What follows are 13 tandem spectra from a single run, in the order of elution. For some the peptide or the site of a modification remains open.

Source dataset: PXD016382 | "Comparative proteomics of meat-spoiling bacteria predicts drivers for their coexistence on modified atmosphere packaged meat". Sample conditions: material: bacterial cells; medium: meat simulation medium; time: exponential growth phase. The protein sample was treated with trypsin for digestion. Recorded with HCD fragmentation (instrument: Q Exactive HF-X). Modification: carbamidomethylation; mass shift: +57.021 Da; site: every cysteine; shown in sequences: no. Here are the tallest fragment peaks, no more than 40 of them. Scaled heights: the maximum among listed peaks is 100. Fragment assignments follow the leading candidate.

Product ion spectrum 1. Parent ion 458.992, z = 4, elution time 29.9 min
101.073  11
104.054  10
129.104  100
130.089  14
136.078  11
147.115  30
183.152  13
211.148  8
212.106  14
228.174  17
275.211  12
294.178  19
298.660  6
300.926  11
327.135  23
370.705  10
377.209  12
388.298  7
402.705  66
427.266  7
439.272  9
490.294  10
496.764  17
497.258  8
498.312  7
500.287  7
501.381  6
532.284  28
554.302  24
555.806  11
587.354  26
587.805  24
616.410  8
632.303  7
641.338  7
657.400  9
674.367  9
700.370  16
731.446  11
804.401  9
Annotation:
mz,ion
147.115,y1 +K
275.211,y2 +K
388.298,y3 +L
501.381,y4 +I
616.410,y5 +D
731.446,y6 +D
496.764,y8^2+ +NM[Oxidation]
532.284,y9^2+ +A
228.174,b2 +KV
439.272,b4 +PN
554.302,b5 +D
641.338,b6 +S
129.104,y1-H2O
130.089,y1-NH3
500.287,y9-CH4SO^2+
587.805,y10-NH3^2+
211.148,b2-NH3
327.135,internal PND
101.073,Q immonium
104.054,M immonium
Best hit: KVPNDSQANM[Oxidation]DDILKK via the M+1 peak, high, 98%

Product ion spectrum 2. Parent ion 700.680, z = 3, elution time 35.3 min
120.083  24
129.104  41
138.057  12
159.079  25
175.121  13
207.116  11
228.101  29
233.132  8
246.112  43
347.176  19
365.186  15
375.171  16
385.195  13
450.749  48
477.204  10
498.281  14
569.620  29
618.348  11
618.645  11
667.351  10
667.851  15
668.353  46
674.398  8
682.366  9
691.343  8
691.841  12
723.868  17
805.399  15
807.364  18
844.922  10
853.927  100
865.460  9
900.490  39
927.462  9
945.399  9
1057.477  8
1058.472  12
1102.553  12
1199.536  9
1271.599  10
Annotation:
mz,ion
175.121,y1 +R
674.398,y5
900.490,y7 +PE
450.749,y7^2+
1102.553,y9 +SD
723.868,y12^2+ +TDK
805.399,y13^2+ +Y
853.927,y14^2+ +P
927.462,y15^2+ +F
618.645,y15^3+
159.079,b2 +TG
246.112,b3 +S
1199.536,b11
844.922,y14-H2O^2+
228.101,b3-H2O
375.171,b4-H2O
477.204,internal PYTD
120.083,F immonium
Best hit: TGSFPYTDKSDPEEIKER via the M+1 peak, fairly high, 90%

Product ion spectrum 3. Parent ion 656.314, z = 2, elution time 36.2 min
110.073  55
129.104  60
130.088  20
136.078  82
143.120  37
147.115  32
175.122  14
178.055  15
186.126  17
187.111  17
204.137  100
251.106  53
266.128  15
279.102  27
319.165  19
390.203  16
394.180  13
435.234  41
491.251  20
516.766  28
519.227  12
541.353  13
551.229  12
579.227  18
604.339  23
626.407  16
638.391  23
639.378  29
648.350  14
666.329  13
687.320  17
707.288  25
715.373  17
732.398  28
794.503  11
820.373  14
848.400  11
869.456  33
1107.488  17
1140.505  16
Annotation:
mz,ion
147.115,y1 +K
204.137,y2 +G
319.165,y3 +D
390.203,y4 +A
491.251,y5 +T
604.339,y6 +L
732.398,y7 +Q
869.456,y8 +H
435.234,y8^2+
516.766,y9^2+ +Y
279.102,b2 +DY
579.227,b4 +YH
707.288,b5 +Q
820.373,b6 +L
1107.488,b9 +TAD
129.104,y1-H2O
130.088,y1-NH3
186.126,y2-H2O
187.111,y2-NH3
715.373,y7-NH3
251.106,a2
551.229,a4
266.128,internal HQ
110.073,H immonium
136.078,Y immonium
Best hit: DYYHQLTADGK via the M+1 peak, high, 99%

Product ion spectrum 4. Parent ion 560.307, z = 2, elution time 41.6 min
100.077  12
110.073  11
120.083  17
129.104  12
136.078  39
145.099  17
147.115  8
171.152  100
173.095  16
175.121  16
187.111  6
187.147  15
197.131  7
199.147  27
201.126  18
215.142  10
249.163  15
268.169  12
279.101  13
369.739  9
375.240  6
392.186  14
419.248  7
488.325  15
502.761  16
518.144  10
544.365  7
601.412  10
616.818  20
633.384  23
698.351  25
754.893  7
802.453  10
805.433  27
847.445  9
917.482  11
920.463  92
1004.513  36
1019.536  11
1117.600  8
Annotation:
mz,ion
175.121,y1 +R
419.248,y3 +IM
633.384,y5 +TI
805.433,y7 +GD
920.463,y8 +D
1019.536,y9 +V
199.147,b2 +VV
171.152,a2
187.147,internal TI-CO
197.131,internal TI-H2O
215.142,internal TI
Best hit: VVDGDTIIMR via the M+1 peak, high, 99%

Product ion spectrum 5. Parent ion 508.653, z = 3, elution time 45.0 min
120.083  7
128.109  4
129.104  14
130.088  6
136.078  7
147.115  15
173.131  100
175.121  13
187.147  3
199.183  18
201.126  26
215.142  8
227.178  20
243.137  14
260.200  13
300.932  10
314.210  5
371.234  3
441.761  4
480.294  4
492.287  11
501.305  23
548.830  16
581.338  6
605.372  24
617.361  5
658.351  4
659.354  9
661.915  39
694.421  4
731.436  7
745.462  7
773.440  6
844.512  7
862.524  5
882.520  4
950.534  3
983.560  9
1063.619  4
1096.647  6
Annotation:
mz,ion
147.115,y1 +K
260.200,y2 +I
617.361,y5 +LDE
745.462,y6 +K
882.520,y7 +H
441.761,y7^2+
983.560,y8 +T
492.287,y8^2+
1096.647,y9 +I
548.830,y9^2+
605.372,y10^2+ +L
661.915,y11^2+ +I
201.126,b2 +SI
314.210,b3 +I
129.104,y1-H2O
130.088,y1-NH3
371.234,y3-H2O
173.131,a2
187.147,internal IT-CO
199.183,internal II-CO
215.142,internal IT
227.178,internal II
243.137,internal EI
Best hit: SIILITHKLDEIK via the M+1 peak, high, 99%

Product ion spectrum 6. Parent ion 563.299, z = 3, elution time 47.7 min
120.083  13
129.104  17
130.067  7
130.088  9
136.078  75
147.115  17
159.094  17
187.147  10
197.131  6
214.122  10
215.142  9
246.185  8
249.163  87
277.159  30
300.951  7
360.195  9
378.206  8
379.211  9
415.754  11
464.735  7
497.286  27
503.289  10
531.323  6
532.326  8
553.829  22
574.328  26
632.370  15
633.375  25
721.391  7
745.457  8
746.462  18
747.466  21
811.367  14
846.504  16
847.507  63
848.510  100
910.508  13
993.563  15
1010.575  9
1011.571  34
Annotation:
mz,ion
147.115,y1 +K
503.289,y4 +DQL
574.328,y5 +A
721.391,y6 +F
214.122,b2 +VN
129.104,y1-H2O
130.088,y1-NH3
464.735,y8-H2O^2+
277.159,b5-NH3^2+
120.083,F immonium
Best hit: VNLKDTAN[Ammonia-loss]QFADQLK, very low, 25%; VNLKDTANQ[Ammonia-loss]FADQLK, very low, 10%
The fragments leave the site open.

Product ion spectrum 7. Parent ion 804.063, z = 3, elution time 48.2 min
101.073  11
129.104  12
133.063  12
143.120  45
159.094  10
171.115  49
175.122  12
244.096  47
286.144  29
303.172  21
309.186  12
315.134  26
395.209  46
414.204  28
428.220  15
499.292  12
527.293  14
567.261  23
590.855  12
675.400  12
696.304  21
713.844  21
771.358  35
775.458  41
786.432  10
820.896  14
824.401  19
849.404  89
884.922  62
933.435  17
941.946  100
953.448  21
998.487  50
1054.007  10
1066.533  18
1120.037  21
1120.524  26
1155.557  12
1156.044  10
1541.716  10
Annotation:
mz,ion
175.122,y1 +R
395.209,y3 +GY
567.261,y5 +GD
696.304,y6 +E
824.401,y7 +K
953.448,y8 +E
1066.533,y9 +L
713.844,y12^2+ +SSW
1541.716,y13 +D
771.358,y13^2+
820.896,y14^2+ +V
849.404,y15^2+ +G
884.922,y16^2+ +A
941.946,y17^2+ +N
998.487,y18^2+ +L
1120.037,y20^2+ +DQ
1155.557,y21^2+ +A
171.115,b2 +VA
286.144,b3 +D
414.204,b4 +Q
527.293,b5 +L
933.435,y17-NH3^2+
1054.007,y19-NH3^2+
143.120,a2
499.292,a5
244.096,internal DQ
315.134,internal ADQ
428.220,internal ADQL
101.073,Q immonium
159.094,W immonium
Best hit: VADQLNAGVDSSWLEKEGDGYR via the M+1 peak, high, 99%

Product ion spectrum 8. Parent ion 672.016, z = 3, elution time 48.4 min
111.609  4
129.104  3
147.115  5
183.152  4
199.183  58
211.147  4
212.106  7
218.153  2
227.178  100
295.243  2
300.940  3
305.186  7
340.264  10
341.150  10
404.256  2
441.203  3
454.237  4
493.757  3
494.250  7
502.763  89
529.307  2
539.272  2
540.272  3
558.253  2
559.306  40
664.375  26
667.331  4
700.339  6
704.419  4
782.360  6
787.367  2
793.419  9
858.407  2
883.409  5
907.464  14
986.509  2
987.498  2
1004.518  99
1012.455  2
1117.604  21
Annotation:
mz,ion
147.115,y1 +K
539.272,y5
667.331,y7 +GA
782.360,y8 +N[Deamidated]
883.409,y9 +T
1012.455,y10 +E
211.147,b2 +IP
704.419,b7
129.104,y1-H2O
183.152,a2
Best hit: IPLSHGVLGQETN[Deamidated]GAGGMFK, fairly high, 90%

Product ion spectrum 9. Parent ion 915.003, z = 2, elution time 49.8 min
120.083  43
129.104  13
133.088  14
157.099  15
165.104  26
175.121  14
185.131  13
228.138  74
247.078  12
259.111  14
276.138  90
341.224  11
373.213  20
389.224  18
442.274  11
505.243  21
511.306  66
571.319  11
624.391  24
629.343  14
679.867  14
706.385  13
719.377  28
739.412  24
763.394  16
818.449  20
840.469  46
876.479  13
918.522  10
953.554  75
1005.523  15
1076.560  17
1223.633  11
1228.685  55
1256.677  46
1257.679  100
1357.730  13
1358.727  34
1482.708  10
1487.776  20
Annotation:
mz,ion
175.121,y1 +R
505.243,y4 +TND
719.377,y6 +TL
818.449,y7 +V
1256.677,y11
1357.730,y12 +T
157.099,b2 +GV
228.138,b3 +A
341.224,b4 +L
571.319,b6 +ET
876.479,y16-H2O^2+
129.104,a2
1257.679,y11 iso1
1358.727,y12 iso1
Best hit: GVALETPNQVVTLTNDR via the M+2 peak, fairly high, 95%

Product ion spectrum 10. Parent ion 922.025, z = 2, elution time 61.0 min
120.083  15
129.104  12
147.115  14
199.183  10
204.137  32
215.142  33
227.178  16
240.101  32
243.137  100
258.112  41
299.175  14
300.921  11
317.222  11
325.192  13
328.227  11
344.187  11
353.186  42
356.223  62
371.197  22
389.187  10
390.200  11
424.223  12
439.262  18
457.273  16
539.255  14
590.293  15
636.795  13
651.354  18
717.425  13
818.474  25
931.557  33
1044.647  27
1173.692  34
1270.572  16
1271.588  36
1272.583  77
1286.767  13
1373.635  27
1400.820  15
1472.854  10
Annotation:
mz,ion
147.115,y1 +K
204.137,y2 +G
317.222,y3 +I
717.425,y7
818.474,y8 +T
931.557,y9 +I
1044.647,y10 +I
1173.692,y11 +E
1286.767,y12 +L
1400.820,y13 +N
258.112,b2 +EQ
371.197,b3 +L
129.104,y1-H2O
457.273,y9-H2O^2+
240.101,b2-H2O
353.186,b3-H2O
424.223,b4-H2O
539.255,b5-NH3
651.354,b6-H2O
199.183,internal II-CO
215.142,internal IT
227.178,internal II
243.137,internal LE
299.175,internal LAN
328.227,internal IIT
356.223,internal LEI
Best hit: EQLANLEIITSAELIGK via the M+1 peak, high, 98%

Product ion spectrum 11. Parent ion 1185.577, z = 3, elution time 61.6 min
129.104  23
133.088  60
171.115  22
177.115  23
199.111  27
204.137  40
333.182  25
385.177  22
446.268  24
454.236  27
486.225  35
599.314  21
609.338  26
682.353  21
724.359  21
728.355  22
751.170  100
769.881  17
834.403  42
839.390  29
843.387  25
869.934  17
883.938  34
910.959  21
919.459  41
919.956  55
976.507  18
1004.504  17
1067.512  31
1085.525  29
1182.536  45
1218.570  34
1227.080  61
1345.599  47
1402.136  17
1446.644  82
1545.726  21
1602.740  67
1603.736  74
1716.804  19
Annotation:
mz,ion
204.137,y2 +GK
333.182,y3 +E
446.268,y4 +L
609.338,y5 +Y
724.359,y6 +D
839.390,y7 +D
1182.536,y10 +DDI
1345.599,y11 +Y
1446.644,y12 +T
1545.726,y13 +V
1602.740,y14 +G
199.111,b2 +TP
486.225,b5 +TAD
599.314,b6 +L
728.355,b7 +E
843.387,b8 +D
1085.525,b10 +NK
769.881,b15^2+
834.403,b16^2+ +E
883.938,b17^2+ +V
919.459,b18^2+ +A
1004.504,b20^2+ +LG
129.104,y1-H2O
1067.512,b10-H2O
171.115,a2
385.177,internal PTAD
454.236,internal PGLAD
919.956,b18^2+ iso1
1603.736,y14 iso1
Best hit: TPTADLEDNKPGLADEVALGVTYDDIDDYLEGK via the M+2 peak, fairly high, 85%; TPTADLEDNKPGLADEVALGVTYDDLDDYLEGK via the M+2 peak, very low, 15%
Leucine and isoleucine cannot be told apart here.

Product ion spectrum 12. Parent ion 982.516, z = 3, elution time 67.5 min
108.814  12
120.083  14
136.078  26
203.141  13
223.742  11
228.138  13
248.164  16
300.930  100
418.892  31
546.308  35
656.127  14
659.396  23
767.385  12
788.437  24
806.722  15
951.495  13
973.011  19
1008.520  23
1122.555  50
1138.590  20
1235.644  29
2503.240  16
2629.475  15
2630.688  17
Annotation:
mz,ion
546.308,y6
659.396,y7 +L
788.437,y8 +E
951.495,y9 +Y
1008.520,y10 +G
1122.555,y11 +N
1235.644,y12 +L
767.385,b8-H2O
228.138,internal LN
136.078,Y immonium
Best hit: LTTSPGEVYAQAYDIVLNGYELGGGSLR via the M+2 peak, fairly high, 90%

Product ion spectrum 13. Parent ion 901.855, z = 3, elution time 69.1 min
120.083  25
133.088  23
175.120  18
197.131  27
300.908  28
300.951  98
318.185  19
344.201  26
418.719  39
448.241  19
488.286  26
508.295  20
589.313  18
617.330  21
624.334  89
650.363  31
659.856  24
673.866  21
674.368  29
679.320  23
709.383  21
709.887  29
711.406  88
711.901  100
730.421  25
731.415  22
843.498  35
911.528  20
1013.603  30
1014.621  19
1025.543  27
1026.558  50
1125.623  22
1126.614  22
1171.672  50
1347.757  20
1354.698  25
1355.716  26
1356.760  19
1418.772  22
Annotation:
mz,ion
488.286,y4
617.330,y5 +E
730.421,y6 +L
843.498,y7 +L
1013.603,y9 +GI
1171.672,y11 +GT
197.131,b2 +VP
624.334,b12^2+
673.866,b13^2+ +V
709.383,b14^2+ +A
318.185,internal VFA
344.201,internal PVF
120.083,F immonium
674.368,b13^2+ iso1
709.887,b14^2+ iso1
Best hit: VPVFAAEHPLDAVALGTGILLENINK via the M+2 peak, fairly high, 90%